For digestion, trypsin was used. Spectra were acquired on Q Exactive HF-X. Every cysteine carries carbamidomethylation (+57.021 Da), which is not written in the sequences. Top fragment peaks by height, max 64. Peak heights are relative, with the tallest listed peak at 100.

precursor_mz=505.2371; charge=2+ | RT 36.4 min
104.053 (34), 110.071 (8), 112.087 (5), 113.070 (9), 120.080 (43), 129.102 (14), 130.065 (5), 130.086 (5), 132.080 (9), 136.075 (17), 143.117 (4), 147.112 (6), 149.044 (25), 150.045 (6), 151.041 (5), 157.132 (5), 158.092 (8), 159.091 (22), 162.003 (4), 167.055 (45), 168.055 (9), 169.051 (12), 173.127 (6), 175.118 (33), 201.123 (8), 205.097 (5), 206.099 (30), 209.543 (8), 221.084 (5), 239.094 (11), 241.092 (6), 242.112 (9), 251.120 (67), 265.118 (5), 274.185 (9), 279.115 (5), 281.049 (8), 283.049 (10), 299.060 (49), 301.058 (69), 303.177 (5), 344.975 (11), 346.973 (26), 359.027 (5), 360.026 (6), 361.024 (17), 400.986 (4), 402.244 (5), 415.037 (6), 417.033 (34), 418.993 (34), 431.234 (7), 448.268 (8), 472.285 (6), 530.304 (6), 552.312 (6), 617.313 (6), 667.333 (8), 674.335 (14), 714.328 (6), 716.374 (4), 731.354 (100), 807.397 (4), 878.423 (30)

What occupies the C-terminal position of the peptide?
Arginine (R)

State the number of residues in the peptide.
A total of 8 residues.

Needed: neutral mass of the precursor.
1008.460 Da, from (m/z − 1.00728) × 2.

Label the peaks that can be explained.
731.354 y6
251.120 a2
120.080 imm F
104.053 imm M
175.118 y1
878.423 y7
159.091 imm W
674.335 y5
158.092 y1-NH3
431.234 y3
714.328 y6-NH3
617.313 y4
303.177 y2
279.115 b2
112.087 imm R-NH3

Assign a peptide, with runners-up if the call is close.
{"MFGGWQQR": "99%"}

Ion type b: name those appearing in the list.
b2.

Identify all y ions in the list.
y1, y2, y3, y4, y5, y6 and y7.